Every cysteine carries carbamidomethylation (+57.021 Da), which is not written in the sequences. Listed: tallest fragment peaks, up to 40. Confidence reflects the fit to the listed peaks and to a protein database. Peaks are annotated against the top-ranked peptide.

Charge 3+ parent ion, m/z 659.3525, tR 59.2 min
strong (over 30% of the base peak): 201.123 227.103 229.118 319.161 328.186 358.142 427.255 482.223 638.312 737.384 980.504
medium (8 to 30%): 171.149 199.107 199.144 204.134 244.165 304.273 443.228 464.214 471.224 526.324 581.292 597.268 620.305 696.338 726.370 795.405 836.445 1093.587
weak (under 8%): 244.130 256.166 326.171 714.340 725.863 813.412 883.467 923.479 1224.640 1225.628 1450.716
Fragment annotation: y_2 (204.13), y_3 (319.16), y_4 (482.22), y_5 (581.29), y_6 (638.31), y_7 (737.38), y_8 (836.45), y_9 (923.48), y_10 (980.50), y_11 (1093.59), y_12 (1224.64), y_14 (1450.72), y_14(2+) (725.86), b_2 (229.12), b_3 (328.19), b_4 (427.26), b_5 (526.32), b_8 (883.47), y_4-H2O (464.21), a_2 (201.12), int VV-CO (171.15), int PE-CO (199.11), int VV (199.14), int PE (227.10), int GSV (244.13), int VVG (256.17), int VPE (326.17), int PEM (358.14), int PEMI (471.22), y_14(2+) isotope (726.37)
Ranking: {"DLVVVPEMIGSVVGVYN[Deamidated]GK": 0.99}
Modifications: deamidation on N17
Precursor mass error: +1.0 ppm
Matched intensity: 89%
Bond coverage: 15 of 18
From protein: Ribosomal protein RPS15 (TGGT1_213350, A0A125YHZ1)
Residues: 87-105
Order not fixed by the main ion series: D1-L2, P6-E7, G18-K19

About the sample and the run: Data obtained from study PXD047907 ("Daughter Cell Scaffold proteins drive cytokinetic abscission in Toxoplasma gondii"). The biological material was derived from Toxoplasma gondii GT1. The proteins were cleaved with trypsin. Instrument: Q Exactive.